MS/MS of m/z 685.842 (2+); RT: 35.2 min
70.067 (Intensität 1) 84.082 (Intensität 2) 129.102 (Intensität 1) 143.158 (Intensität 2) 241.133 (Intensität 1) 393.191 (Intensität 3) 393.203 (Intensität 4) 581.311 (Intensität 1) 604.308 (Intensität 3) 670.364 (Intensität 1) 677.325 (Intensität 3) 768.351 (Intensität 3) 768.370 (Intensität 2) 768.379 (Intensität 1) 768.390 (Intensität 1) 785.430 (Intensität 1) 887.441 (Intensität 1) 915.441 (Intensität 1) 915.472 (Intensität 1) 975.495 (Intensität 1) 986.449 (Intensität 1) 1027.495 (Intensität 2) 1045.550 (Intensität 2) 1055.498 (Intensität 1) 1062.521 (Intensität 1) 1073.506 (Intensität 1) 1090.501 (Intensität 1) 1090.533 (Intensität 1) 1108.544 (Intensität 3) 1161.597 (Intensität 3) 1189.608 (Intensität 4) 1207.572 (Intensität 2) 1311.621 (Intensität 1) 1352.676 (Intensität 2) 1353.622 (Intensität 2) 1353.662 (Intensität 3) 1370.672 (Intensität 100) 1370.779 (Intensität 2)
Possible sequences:
1) REVERDFASVY | high, 90%
Mods: none
Chemical formula: C60H91N17O20
Calculated monoisotopic mass: 1369.6626 Da
Bonds covered: 5 of 10
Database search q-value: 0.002
From protein: Small G protein signaling modulator 3 (SGSM3, Q96HU1)
Location: 598-608
Protein's organism: Homo sapiens
Precursor neutral mass: 1369.669 Da
Order not fixed by the main ion series: R1-V3, E4-R5, F7-S9
Explained peaks:
- b6^2+, 393.20
- b5, 670.36
- parent-17^2+, 677.33
- b6-17, 768.37
- b7-17, 915.44
- y8, 986.45
- b9-17, 1073.51
- b9, 1090.53
- b10, 1189.61
- parent, 1370.67

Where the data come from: The sample was taken from Homo sapiens. Conditions of this sample: strain: LCL 721.220; material: B-lymphoblast cell line; genotype: HLA-B*44:02 with tapasin; extract: MHC class I immunoaffinity purified peptides, acid eluted; fraction: 5. There was no protease digestion in this experiment. The mass spectrometer used for acquisition was TripleTOF 5600.